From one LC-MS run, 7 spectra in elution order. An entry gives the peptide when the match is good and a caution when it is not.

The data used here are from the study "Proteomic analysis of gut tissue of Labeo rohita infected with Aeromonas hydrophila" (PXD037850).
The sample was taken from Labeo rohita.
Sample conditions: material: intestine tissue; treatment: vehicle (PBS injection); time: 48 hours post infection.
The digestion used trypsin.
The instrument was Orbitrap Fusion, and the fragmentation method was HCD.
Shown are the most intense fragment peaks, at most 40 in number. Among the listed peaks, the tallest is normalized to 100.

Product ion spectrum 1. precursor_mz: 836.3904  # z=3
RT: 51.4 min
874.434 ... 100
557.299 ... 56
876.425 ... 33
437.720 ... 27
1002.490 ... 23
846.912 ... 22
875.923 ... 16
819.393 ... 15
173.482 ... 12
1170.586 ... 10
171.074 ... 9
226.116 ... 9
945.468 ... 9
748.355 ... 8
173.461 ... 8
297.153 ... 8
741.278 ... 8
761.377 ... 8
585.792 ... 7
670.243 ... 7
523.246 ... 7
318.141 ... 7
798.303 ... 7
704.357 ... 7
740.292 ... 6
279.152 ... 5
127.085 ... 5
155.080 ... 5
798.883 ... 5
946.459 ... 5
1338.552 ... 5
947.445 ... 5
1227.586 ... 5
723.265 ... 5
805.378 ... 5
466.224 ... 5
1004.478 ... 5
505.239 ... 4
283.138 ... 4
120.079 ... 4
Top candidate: GNDGNTGAAGPP[Oxidation]GPTGPAGAP[Oxidation]GFPGGAGAK, probability 35%
Peak labels:
| m/z | ion |
|---|---|
| 557.299 | y7+ |
| 279.152 | y7++ |
| 874.434 | y10+ +P[Oxidation]GF |
| 437.720 | y10++ |
| 945.468 | y11+ +A |
| 1002.490 | y12+ +G |
| 1170.586 | y14+ +PA |
| 585.792 | y14++ |
| 846.912 | y20++ |
| 946.459 | y23++ +AAG |
| 740.292 | b9-H2O+ |
| 741.278 | b9-NH3+ |
| 127.085 | internal GP-CO |
| 155.080 | internal GP |
| 171.074 | internal P[Oxidation]G |
| 226.116 | internal AGP |
| 283.138 | internal GPAG |
| 297.153 | internal AAGP |
| 318.141 | internal P[Oxidation]GF |
| 466.224 | internal PP[Oxidation]GPT |
| 523.246 | internal PP[Oxidation]GPTG |
| 120.079 | Imm-F |

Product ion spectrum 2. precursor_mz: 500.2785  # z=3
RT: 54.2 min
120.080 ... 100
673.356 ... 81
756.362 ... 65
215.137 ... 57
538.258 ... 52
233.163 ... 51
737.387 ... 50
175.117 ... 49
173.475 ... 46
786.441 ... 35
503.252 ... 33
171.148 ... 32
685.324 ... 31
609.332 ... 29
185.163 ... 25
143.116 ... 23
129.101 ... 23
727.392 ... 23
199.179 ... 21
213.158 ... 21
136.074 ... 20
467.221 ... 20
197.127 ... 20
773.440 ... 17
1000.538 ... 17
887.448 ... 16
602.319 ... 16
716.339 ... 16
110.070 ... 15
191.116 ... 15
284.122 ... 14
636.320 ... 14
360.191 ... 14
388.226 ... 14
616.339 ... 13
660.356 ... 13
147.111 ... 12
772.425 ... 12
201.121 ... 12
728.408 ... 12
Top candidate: [Carbamidomethyl]-VVDKLDVGLDNVR, probability 70%
Peak labels:
| m/z | ion |
|---|---|
| 175.117 | y1+ +R |
| 388.226 | y3+ +NV |
| 503.252 | y4+ +D |
| 616.339 | y5+ +L |
| 673.356 | y6+ +G |
| 772.425 | y7+ +V |
| 887.448 | y8+ +D |
| 1000.538 | y9+ +L |
| 727.392 | b6+ |
| 129.101 | a1+ |

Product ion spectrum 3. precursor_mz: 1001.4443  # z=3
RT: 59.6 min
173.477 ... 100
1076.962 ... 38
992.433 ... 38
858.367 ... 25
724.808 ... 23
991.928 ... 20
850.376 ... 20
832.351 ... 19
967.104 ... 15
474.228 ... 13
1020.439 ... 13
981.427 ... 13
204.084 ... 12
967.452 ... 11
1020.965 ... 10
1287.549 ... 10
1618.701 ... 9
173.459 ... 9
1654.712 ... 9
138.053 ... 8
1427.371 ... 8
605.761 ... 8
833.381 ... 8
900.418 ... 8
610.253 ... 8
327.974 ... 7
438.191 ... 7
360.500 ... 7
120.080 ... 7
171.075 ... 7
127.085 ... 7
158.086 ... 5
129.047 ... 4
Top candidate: GP[Oxidation]PGFGTGYP[Oxidation]GP[Oxidation]PGPP[Oxidation]GPP[Oxidation]GAEGETGYP[Oxidation]GER, probability 15%; GP[Oxidation]PGFGTGYP[Oxidation]GPP[Oxidation]GPP[Oxidation]GP[Oxidation]PGAEGETGYP[Oxidation]GER, probability 15%
Same sequence; the site is what is uncertain.
Peak labels (best match):
| m/z | ion |
|---|---|
| 474.228 | y4+ |
| 981.427 | y9+ |
| 724.808 | y14++ |
| 1618.701 | y16+ +P[Oxidation]G |
| 858.367 | y17++ +P |
| 991.928 | y20++ +P[Oxidation]PG |
| 1076.962 | y22++ +P[Oxidation]G |
| 171.075 | b2+ +GP[Oxidation] |
| 850.376 | b9+ |
| 1020.439 | b11+ +P[Oxidation]G |
| 1287.549 | b14+ +P[Oxidation]PG |
| 832.351 | b9-H2O+ |
| 992.433 | a11+ |
| 438.191 | internal P[Oxidation]GP[Oxidation]PG |
| 120.080 | Imm-F |

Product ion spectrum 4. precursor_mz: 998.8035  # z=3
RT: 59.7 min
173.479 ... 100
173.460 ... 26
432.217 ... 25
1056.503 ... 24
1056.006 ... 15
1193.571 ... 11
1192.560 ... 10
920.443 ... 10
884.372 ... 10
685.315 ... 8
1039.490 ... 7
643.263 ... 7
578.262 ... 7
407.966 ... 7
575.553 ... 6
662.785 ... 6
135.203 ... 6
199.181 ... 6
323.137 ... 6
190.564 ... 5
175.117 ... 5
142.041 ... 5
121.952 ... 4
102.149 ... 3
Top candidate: GSPGEAGSP[Oxidation]GAP[Oxidation]GPAGPQGQLGSQGFNGLP[Oxidation]GSR, probability 30%
Peak labels:
| m/z | ion |
|---|---|
| 175.117 | y1+ +R |
| 432.217 | y4+ +P[Oxidation]GS |
| 920.443 | y9+ |
| 1192.560 | y12+ +GSQ |
| 1056.006 | y22++ |
| 643.263 | b8+ |
| 884.372 | b11+ +P[Oxidation]GA |
| 1056.503 | y22++ M+1 |
| 1193.571 | y12+ M+1 |

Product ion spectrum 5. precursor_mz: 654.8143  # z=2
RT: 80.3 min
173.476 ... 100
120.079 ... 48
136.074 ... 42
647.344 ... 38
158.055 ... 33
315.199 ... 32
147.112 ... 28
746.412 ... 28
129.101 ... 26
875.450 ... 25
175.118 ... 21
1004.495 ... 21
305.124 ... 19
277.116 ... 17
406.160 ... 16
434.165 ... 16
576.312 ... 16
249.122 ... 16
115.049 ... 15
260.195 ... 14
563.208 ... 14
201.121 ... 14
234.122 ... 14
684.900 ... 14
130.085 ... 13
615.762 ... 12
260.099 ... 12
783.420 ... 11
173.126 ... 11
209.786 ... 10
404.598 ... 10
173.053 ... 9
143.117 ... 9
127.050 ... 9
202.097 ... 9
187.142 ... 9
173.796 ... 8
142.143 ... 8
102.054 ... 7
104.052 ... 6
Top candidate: [Carbamyl]-NFEEVAFNPAK, probability 90%
Precursor error: -0.4 ppm
Share of listed intensity explained: 55%
Backbone bonds with an ion: 8 of 10
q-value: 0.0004
Peak labels:
| m/z | ion |
|---|---|
| 147.112 | y1+ +K |
| 315.199 | y3+ +PA |
| 576.312 | y5+ +FN |
| 647.344 | y6+ +A |
| 746.412 | y7+ +V |
| 875.450 | y8+ +E |
| 1004.495 | y9+ +E |
| 158.055 | b1+ +[Carbamyl]-N |
| 305.124 | b2+ +F |
| 434.165 | b3+ +E |
| 563.208 | b4+ +E |
| 129.101 | y1-H2O+ |
| 130.085 | y1-NH3+ |
| 201.121 | y2-NH3+ |
| 249.122 | internal FE-CO |
| 277.116 | internal FE |
| 406.160 | internal FEE |
| 102.054 | Imm-E |
| 120.079 | Imm-F |

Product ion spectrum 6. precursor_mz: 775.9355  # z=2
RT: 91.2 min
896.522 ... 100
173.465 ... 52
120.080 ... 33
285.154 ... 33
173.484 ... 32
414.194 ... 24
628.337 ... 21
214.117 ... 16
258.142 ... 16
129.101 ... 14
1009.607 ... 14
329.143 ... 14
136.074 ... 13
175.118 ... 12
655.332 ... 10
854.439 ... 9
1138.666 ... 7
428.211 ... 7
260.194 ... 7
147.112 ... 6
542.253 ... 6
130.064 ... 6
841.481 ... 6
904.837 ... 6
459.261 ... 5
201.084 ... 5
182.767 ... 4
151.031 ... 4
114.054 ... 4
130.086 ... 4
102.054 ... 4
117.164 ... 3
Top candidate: [Carbamyl]-AVAEQIPQLVQGVR, probability 85%
Precursor error: -0.8 ppm
Share of listed intensity explained: 50%
Backbone bonds with an ion: 7 of 13
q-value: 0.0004
Protein's organism: Labeo rohita
Peak labels:
| m/z | ion |
|---|---|
| 175.118 | y1+ +R |
| 459.261 | y4+ +QGV |
| 896.522 | y8+ |
| 1009.607 | y9+ +I |
| 214.117 | b2+ +[Carbamyl]-AV |
| 285.154 | b3+ +A |
| 414.194 | b4+ +E |
| 542.253 | b5+ +Q |
| 655.332 | b6+ +I |
| 201.084 | internal AE |
| 329.143 | internal AEQ |
| 428.211 | internal VAEQ |
| 102.054 | Imm-E |

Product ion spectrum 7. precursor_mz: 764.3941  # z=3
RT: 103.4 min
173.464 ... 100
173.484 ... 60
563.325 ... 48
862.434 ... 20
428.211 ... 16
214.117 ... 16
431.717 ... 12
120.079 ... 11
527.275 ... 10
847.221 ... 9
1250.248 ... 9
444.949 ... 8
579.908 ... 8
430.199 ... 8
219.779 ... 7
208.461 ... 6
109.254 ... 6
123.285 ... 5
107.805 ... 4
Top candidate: [Carbamyl]-GLVDVVSNIDQFVPSDPPPPR, probability 35%
Peak labels:
| m/z | ion |
|---|---|
| 563.325 | y5+ |
| 862.434 | y8+ +PSD |
| 431.717 | y8++ |
| 214.117 | b2+ +[Carbamyl]-GL |
| 428.211 | b4+ +VD |
| 527.275 | b5+ +V |
| 120.079 | Imm-F |